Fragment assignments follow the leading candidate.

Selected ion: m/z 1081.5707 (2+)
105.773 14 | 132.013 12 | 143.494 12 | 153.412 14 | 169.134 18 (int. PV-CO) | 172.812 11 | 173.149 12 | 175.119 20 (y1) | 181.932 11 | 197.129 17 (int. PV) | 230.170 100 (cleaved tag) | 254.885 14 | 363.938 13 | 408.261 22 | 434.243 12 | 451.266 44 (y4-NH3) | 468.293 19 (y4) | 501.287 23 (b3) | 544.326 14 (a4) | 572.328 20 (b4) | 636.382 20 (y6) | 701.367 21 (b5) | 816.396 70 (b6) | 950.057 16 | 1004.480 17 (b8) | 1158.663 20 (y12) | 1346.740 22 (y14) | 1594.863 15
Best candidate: [TMT6plex]-PSSAEDTSPAPVSAPAPPVR (strong, 90%)
Mods: a TMT 6/10/11-plex tag on the N-terminus
Precursor error: +2.3 ppm
Share of listed intensity explained: 71%
Bond coverage: 8 of 19

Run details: The sample is from Mus musculus. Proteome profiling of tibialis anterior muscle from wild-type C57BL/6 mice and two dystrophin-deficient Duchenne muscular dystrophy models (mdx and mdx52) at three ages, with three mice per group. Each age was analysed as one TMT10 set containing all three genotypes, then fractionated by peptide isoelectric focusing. The sample: strain: C57BL/6 background; material: tibialis anterior muscle; health: mixed: healthy and Duchenne muscular dystrophy models; time: 80 weeks of age; multiplexed genotypes: wild type, mdx, mdx52 (3 mice each); fraction: IEF fraction 36. Digestion: trypsin. Run on Q Exactive, fragmented with HCD.